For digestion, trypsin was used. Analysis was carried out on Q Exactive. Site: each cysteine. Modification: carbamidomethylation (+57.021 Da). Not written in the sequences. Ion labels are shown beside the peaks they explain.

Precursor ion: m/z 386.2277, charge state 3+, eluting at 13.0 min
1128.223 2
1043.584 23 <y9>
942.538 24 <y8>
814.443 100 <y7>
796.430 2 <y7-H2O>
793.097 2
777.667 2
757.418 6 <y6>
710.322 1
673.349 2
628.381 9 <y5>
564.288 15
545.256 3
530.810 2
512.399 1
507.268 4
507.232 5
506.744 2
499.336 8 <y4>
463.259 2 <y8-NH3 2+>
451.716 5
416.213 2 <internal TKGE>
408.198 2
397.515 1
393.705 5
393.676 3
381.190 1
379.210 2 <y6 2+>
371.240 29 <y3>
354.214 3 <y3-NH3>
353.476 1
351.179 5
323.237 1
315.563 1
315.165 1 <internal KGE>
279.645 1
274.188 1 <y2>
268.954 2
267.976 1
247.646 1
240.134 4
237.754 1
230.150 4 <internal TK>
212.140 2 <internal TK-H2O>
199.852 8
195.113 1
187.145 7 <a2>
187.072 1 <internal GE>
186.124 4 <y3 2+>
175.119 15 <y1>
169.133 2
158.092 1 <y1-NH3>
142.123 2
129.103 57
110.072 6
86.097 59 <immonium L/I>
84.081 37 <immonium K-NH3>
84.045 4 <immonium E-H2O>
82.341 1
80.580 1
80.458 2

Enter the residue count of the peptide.
Residue count: 10.

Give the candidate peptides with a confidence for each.
#1 ITKGEEKPVR (confidence 0.99)